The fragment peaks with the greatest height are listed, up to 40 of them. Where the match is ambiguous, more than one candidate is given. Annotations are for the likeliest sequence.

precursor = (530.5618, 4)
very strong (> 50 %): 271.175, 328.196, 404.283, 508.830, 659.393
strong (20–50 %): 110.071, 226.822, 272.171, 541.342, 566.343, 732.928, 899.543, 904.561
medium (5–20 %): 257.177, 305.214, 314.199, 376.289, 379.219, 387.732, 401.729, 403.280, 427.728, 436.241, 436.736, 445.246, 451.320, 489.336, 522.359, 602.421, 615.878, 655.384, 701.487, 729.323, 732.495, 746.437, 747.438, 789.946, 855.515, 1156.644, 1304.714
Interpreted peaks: y1 = 451.320, y2 = 522.359, y4 = 732.495, y6++ = 508.830, y7++ = 566.343, y8++ = 615.878, y9++ = 659.393, y10++ = 732.928, y11++ = 789.946, b1 = 404.283, b2 = 541.342, b2++ = 271.175, b3 = 655.384, b3++ = 328.196, b4++ = 401.729, b5++ = 445.246, b5-H2O++ = 436.241, b5-NH3++ = 436.736, a1 = 376.289, imm(H) = 110.071, tag ion = 305.214
Proposed peptide: [TMTpro]-VHNFSVDQRPIAK[TMTpro], probability 99%
Mods: a TMTpro tag on the N-terminus and a TMTpro tag on K13; Molecular formula: C83[13C]14H157N23[15N]4O25; Monoisotopic mass: 2118.2195 Da; Precursor error: -0.7 ppm; Protein match: Predicted Zn-dependent protease (Bd0700, Q6MPY8); Species: Bdellovibrio bacteriovorus; Neutral mass: 2118.218 Da

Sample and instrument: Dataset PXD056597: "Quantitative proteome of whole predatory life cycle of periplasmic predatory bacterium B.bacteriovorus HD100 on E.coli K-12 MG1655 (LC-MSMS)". In terms of species, the sample is from Bdellovibrio bacteriovorus HD100. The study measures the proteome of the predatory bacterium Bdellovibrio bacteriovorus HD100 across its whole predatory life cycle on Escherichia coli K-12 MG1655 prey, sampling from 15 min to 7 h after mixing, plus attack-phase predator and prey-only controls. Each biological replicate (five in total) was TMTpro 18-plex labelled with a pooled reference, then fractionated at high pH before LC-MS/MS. Conditions of this sample: strain: HD100 and K-12 MG1655; material: cell pellet; genotype: wild type; medium: Ca/HEPES buffer. The peptides come from proteins digested with trypsin. These spectra were measured on Orbitrap Fusion Lumos.